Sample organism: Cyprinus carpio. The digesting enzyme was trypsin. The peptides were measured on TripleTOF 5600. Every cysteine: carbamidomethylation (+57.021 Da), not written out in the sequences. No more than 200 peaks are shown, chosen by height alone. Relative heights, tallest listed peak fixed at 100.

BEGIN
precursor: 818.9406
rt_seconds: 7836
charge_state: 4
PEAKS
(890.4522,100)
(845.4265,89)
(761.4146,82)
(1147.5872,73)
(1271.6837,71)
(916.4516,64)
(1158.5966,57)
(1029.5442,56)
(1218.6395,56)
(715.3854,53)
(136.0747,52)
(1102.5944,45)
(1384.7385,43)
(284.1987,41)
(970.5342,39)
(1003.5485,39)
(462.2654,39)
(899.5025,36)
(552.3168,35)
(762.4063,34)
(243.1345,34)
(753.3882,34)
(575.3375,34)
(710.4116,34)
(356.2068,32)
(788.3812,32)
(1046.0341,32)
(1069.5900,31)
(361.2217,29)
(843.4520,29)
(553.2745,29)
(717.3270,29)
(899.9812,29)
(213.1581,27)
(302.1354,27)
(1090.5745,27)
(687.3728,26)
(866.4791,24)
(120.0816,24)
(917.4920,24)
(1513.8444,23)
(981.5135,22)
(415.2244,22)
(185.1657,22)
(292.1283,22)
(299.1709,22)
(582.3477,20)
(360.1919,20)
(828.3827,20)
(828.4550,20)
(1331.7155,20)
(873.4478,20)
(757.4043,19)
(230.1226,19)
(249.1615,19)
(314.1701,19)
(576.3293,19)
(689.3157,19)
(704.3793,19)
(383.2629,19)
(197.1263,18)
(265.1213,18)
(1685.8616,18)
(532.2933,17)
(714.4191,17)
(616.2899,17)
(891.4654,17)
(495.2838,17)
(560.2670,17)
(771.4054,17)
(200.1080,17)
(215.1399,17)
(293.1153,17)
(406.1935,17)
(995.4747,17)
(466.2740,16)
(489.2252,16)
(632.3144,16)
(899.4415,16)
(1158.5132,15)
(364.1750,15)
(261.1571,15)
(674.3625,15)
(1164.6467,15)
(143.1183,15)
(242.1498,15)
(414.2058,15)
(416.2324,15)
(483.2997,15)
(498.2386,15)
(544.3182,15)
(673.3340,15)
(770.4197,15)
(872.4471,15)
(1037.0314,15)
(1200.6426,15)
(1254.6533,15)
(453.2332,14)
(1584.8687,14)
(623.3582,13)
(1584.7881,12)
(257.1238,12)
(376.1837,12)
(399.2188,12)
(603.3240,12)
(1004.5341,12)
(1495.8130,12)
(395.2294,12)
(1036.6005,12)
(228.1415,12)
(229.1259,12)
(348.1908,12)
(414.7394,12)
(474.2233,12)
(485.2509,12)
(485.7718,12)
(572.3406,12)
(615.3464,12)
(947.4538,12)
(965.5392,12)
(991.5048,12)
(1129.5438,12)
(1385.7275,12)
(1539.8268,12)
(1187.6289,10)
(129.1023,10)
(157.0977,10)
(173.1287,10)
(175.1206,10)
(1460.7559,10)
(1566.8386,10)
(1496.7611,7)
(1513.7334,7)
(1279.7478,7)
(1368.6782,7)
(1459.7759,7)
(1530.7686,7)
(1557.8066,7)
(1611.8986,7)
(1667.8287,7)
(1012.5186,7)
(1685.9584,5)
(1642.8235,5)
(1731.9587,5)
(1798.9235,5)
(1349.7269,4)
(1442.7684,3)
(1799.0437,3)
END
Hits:
1. VGAGAPVYLAAVLEYLTAEILELAGNAARDNK, probability 0.99
Mods: none; Formula: C147H238N38O46; Precursor mass error: -3.6 ppm; Explained intensity: 40%; Bond coverage: 24 of 31; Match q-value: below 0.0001
Annotated peaks: a2 at 129.1023, imm Y at 136.0747, b2 at 157.0977, internal AAV at 242.1498, internal NAA at 257.1238, y2 at 261.1571, internal AVL at 284.1987, internal TAE at 302.1354, internal AEI at 314.1701, internal YLA at 348.1908, internal PVY at 360.1919, y3 at 376.1837, y8-H2O²⁺ at 414.2058, y13³⁺ at 462.2654, y4 at 532.2933, internal PVYLA at 544.3182, b7 at 552.3168, y5 at 603.3240, y6 at 674.3625, b8 at 715.3854, y14²⁺ at 757.4043, y8-NH3 at 828.3827, b9 at 828.4550, y16²⁺ at 843.4520, y8 at 845.4265, y9-NH3 at 899.4415, b10 at 899.5025, y17²⁺ at 899.9812, y9 at 916.4516, b11 at 970.5342, y18²⁺ at 981.5135, y10-NH3 at 1012.5186, y10 at 1029.5442, y19-H2O²⁺ at 1037.0314, y19²⁺ at 1046.0341, b12 at 1069.5900, y20²⁺ at 1102.5944, y11 at 1158.5966, y22²⁺ at 1187.6289, y12-NH3 at 1254.6533, y12 at 1271.6837, y13 at 1384.7385, y14-H2O at 1495.8130, y14-NH3 at 1496.7611, y15-H2O at 1566.8386, y15 at 1584.8687, y16 at 1685.8616